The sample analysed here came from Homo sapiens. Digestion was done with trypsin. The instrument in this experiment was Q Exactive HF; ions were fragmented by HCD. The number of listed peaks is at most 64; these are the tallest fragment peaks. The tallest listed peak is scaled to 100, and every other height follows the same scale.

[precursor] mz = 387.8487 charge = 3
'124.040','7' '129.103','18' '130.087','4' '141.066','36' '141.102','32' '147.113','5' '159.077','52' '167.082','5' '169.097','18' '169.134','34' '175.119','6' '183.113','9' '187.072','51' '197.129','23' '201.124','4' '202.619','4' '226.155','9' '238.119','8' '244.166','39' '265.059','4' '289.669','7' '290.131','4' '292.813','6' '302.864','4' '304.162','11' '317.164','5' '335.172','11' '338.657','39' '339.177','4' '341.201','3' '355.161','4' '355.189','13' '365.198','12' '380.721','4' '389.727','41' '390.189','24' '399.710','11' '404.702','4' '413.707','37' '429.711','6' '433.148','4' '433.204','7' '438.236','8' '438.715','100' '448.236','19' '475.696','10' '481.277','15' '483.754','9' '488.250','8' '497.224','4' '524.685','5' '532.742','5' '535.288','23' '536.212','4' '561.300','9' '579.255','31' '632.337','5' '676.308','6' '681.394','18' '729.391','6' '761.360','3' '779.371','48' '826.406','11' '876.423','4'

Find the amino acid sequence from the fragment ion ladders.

The precursor appears at m/z 387.8487 with charge 3+; its neutral mass is 1160.524 Da.

y series, C-terminal residue first, counted from water plus a proton (19.018):
y1 175.119: +156.101 = R
y2 304.162: +129.043 = E
y3 433.204: +129.042 = E
y4 561.300: +128.096 = K
y5 632.337: +71.037 = A
y6 729.391: +97.054 = P
Remaining mass between the last y ion and MH+: 432.14 = unidentified residues

b series, N-terminal end first, starting from the mass of a proton (1.007):
b2 169.097: +168.090 = a gap that fits A + P (order open)
b 433.148: +264.051 = unidentified residues

Reading, N- to C-terminus: [168.090][264.051]PAKEER (unresolved stretches are given as masses).

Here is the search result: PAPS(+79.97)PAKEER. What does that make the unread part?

PA weighs 168.090, for the gap of 168.090.
PS(+79.97) weighs 264.051, for the gap of 264.051.
Its calculated mass is 1160.523 Da, and the precursor gives 1160.524.

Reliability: firm
Interpreted peaks: 141.102 [a(2)] | 448.236 [y(8)-H3PO4++] | 169.097 [b(2)] | 355.189 [precursor-H3PO4+++] | 365.198 [y(6)++] | 399.710 [y(7)-H3PO4++] | 335.172 [b(4)-H3PO4] | 304.162 [y(2)] | 483.754 [y(9)-H3PO4++] | 561.300 [y(4)] | 433.204 [y(3)] | 175.119 [y(1)] | 729.391 [y(6)] | 532.742 [y(9)++] | 632.337 [y(5)] | 433.148 [b(4)] | 497.224 [y(8)++]